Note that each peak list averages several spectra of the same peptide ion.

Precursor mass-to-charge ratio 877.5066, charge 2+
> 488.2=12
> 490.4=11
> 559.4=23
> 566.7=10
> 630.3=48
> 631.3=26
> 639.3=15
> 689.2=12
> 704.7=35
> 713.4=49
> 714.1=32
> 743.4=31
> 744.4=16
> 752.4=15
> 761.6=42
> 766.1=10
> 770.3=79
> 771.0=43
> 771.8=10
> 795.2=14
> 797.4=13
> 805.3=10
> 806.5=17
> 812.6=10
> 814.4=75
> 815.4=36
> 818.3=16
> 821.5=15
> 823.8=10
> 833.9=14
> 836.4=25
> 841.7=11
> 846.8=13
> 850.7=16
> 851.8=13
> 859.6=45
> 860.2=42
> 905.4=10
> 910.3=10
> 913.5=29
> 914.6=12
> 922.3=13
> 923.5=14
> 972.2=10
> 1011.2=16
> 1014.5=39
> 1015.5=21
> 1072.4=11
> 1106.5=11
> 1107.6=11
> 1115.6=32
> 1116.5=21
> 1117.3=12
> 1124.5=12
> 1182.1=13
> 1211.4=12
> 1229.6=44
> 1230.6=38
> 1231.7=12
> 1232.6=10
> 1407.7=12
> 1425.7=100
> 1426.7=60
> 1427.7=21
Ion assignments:
| m/z | ion |
|---|---|
| 1425.7 | y14 |
| 770.3 | y15^2 |
| 814.4 | y8 |
| 1426.7 | y14 isotope |
| 713.4 | y14^2 |
| 630.3 | y6 |
| 1229.6 | y12 |
| 1014.5 | y10 |
| 1230.6 | y12 isotope |
| 815.4 | y8 isotope |
| 1115.6 | y11 |
| 743.4 | y7 |
| 913.5 | y9 |
| 631.3 | y6 isotope |
| 559.4 | y5 |
| 1015.5 | y10 isotope |
| 1116.5 | y11 isotope |
| 744.4 | y7 isotope |
| 639.3 | b6 |
| 923.5 | b9-NH3 |
| 797.4 | y8-NH3 |
| 488.2 | y4 |
| 914.6 | y9 isotope |
| 1124.5 | b11 |
| 1407.7 | y14-H2O |
| 1106.5 | b11-H2O |
Peptide call: ITNPVNTTVAIAAEVLK (confident)
Modifications: none | Molecular formula: C78H136N20O25 | Share of listed intensity explained: 57% | Organism: Escherichia coli | Order not shown by the fragments: I1-T2, P4-V5, E14-K17

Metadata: The sample material stems from Escherichia coli. The fragmentation method was CID. Low-resolution MS/MS; allow 0.5 m/z on fragment masses.